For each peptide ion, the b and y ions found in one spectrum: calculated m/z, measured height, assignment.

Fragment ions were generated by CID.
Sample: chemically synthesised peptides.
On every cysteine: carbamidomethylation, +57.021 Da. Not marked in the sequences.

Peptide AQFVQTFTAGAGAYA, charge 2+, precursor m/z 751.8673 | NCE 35
253.118 119 y2
324.155 16 y3
347.171 95 b3
381.177 232 y4
446.240 154 b4
452.214 42 y5
509.235 312 y6
574.298 340 b5
580.273 336 y7
675.346 263 b6
681.320 999 y8
822.414 734 b7
828.389 302 y9
923.462 263 b8
929.436 405 y10
994.499 387 b9
1051.521 65 b10
1057.495 258 y11
1122.558 581 b11
1156.563 76 y12
1179.579 45 b12
1250.616 433 b13
1303.632 14 y13

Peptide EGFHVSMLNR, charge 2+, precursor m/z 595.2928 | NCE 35
175.119 17 y1
187.071 8 b2
289.162 43 y2
310.663 1 y5++
329.153 1 b6++
334.140 6 b3
360.197 3 y6++
402.246 84 y3
428.727 477 y7++
451.215 4 b8++
471.199 148 b4
502.261 126 y8++
508.237 9 b9++
530.771 436 y9++
533.286 145 y4
570.267 329 b5
620.318 999 y5
657.299 41 b6
719.387 537 y6
788.340 33 b7
856.446 113 y7
901.424 36 b8
1003.514 6 y8
1015.467 34 b9
1060.536 2 y9

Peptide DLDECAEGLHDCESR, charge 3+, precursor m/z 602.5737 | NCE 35
175.119 1 y1
196.100 1 y3++
229.118 42 b2
262.151 7 y2
276.116 1 y4++
333.629 1 y5++
344.145 30 b3
391.194 1 y3
402.159 20 y6++
458.701 6 y7++
473.188 23 b4
487.211 71 y8++
551.733 46 y9++
587.251 114 y10++
633.218 14 b5
666.251 5 y5
667.267 151 y11++
704.256 9 b6
708.264 1 b12++
731.788 127 y12++
772.785 8 b13++
789.301 999 y13++
803.310 5 y6
816.301 2 b14++
833.298 13 b7
845.843 1 y14++
890.320 2 b8
916.394 1 y7
973.416 3 y8
1003.404 5 b9
1102.458 1 y9
1140.463 1 b10
1173.495 1 y10

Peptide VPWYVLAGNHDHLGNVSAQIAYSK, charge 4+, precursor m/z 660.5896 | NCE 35
197.128 26 b2
199.108 9 y3++
234.145 58 y2
234.626 58 y4++
291.168 50 y5++
355.198 74 y6++
383.208 45 b3
390.716 57 y7++
397.208 235 y3
434.232 50 y8++
463.249 15 y13+++
468.245 520 y4
483.766 44 y9++
501.589 51 b13+++
501.591 51 y14+++
520.597 78 b14+++
540.788 33 y10++
546.271 87 b4
547.278 60 y15+++
558.611 759 b15+++
569.296 37 b10++
569.299 37 y11++
581.329 691 y5
585.292 204 y16+++
591.634 558 b16+++
604.299 74 y17+++
625.841 127 y12++
626.809 112 b11++
644.323 334 b18+++
645.340 175 b5
665.673 5 y19+++
694.370 107 y13++
709.388 615 y6
724.704 312 b20+++
758.424 36 b6
780.391 735 b14++
780.425 735 y7
802.738 35 b22+++
815.077 615 y22+++
820.413 67 y15++
829.461 60 b7
831.749 38 b23+++
847.428 327 y23+++
867.457 999 y8
877.434 58 y16++
886.947 528 b16++
930.463 220 b17++
966.525 279 y9
998.006 54 y19++
1000.525 8 b9
1080.568 28 y10
1122.071 25 b21++
1129.072 13 y21++
1137.584 37 b10
1137.590 37 y11
1247.119 2 b23++
1250.674 4 y12
1252.611 5 b11
1387.733 1 y13
1502.754 2 b13
1502.760 2 y14

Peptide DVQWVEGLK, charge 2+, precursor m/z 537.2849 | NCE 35
215.103 138 b2
260.197 99 y2
273.168 20 y5++
317.218 99 y3
343.161 210 b3
366.208 36 y6++
430.237 581 y7++
446.261 180 y4
529.241 999 b4
545.329 217 y5
628.309 194 b5
731.409 579 y6
757.352 84 b6
814.373 100 b7
859.467 238 y7
927.457 284 b8
958.536 8 y8

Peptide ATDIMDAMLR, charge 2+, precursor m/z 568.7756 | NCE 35
173.092 30 b2
175.119 34 y1
288.119 286 b3
288.203 286 y2
303.157 3 y5++
368.678 12 y6++
401.203 268 b4
419.243 148 y3
425.220 16 y7++
482.733 48 y8++
490.281 168 y4
532.244 225 b5
533.257 109 y9++
605.308 460 y5
647.271 80 b6
718.308 77 b7
736.348 999 y6
849.348 260 b8
849.432 260 y7
962.432 80 b9
964.459 363 y8
1065.507 2 y9

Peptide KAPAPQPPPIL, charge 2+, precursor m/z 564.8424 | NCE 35
200.139 39 b2
233.145 2 b5++
245.186 4 y2
297.174 7 b6++
297.192 7 b3
342.239 41 y3
368.229 179 b4
394.227 72 b8++
439.292 85 y4
442.753 203 b9++
465.282 56 b5
499.295 813 b10++
536.344 999 y5
593.341 870 b6
664.403 9 y6
690.393 62 b7
761.456 247 y7
787.446 63 b8
832.493 20 y8
884.499 12 b9
929.545 165 y9
997.583 126 b10
1000.583 16 y10

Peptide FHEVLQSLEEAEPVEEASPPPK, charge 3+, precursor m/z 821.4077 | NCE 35
244.166 20 y2
257.126 1 b4++
285.135 4 b2
341.218 89 y3
363.195 4 y7++
414.177 8 b3
421.214 8 b7++
438.271 418 y4
477.251 13 y9++
477.756 13 b8++
513.246 45 b4
525.303 538 y5
525.777 538 y10++
542.277 69 b9++
590.298 77 y11++
596.340 58 y6
606.798 95 b10++
626.330 26 b5
642.317 216 b11++
690.338 54 y13++
706.838 646 b12++
725.383 94 y7
754.388 80 b6
755.365 73 b13++
811.401 26 y15++
841.420 21 b7
854.425 136 y8
869.420 84 b15++
933.941 86 b16++
953.494 45 y9
954.504 62 b8
969.460 410 b17++
975.489 30 y18++
1012.976 999 b18++
1050.547 806 y10
1061.502 50 b19++
1083.547 58 b9
1089.544 19 y20++
1158.555 39 b21++
1179.589 80 y11
1212.589 45 b10
1250.626 35 y12
1283.627 55 b11
1379.669 11 y13
1412.669 215 b12
1508.712 3 y14
1509.722 7 b13
1608.790 2 b14

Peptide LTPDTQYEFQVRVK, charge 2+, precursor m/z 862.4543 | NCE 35
246.181 1 y2
312.192 1 b3
402.282 35 y3
427.219 1 b4
453.264 1 y7++
501.351 27 y4
528.266 2 b5
534.795 5 y8++
598.825 4 y9++
629.409 30 y5
649.349 192 y10++
656.325 3 b6
706.862 16 y11++
739.867 6 b12++
755.388 999 y12++
776.478 71 y6
789.402 15 b13++
805.912 57 y13++
819.388 5 b7
905.520 60 y7
948.431 6 b8
1068.584 89 y8
1095.499 4 b9
1196.642 24 y9
1223.558 5 b10
1297.690 25 y10
1322.626 9 b11
1412.717 9 y11
1478.727 8 b12
1509.770 41 y12
1577.796 6 b13
1610.817 1 y13

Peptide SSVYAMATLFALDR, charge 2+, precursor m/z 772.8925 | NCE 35
274.140 16 b3
290.146 117 y2
403.230 226 y3
418.237 1 y7++
437.203 32 b4
474.267 448 y4
508.240 79 b5
519.276 3 y9++
621.336 999 y5
636.326 46 y11++
639.281 109 b6
685.860 59 y12++
710.318 106 b7
729.376 10 y13++
734.420 319 y6
811.365 70 b8
835.467 463 y7
906.504 865 y8
924.450 153 b9
1037.545 387 y9
1071.518 169 b10
1108.582 211 y10
1142.555 120 b11
1255.639 106 b12
1271.645 108 y11
1370.666 34 b13
1370.714 34 y12

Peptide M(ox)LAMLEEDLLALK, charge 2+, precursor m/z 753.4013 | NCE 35
260.197 63 y2
261.127 327 b2
331.234 201 y3
332.164 494 b3
336.718 3 y6++
401.239 6 y7++
444.318 130 y4
463.204 241 b4
522.303 11 y9++
557.402 98 y5
576.288 262 b5
587.823 8 y10++
623.342 19 y11++
672.429 156 y6
679.884 12 y12++
705.331 142 b6
801.472 341 y7
834.374 62 b7
930.514 999 y8
949.401 61 b8
1043.598 996 y9
1062.485 114 b9
1174.639 981 y10
1175.569 751 b10
1245.676 685 y11
1246.606 580 b11
1358.760 26 y12
1359.690 129 b12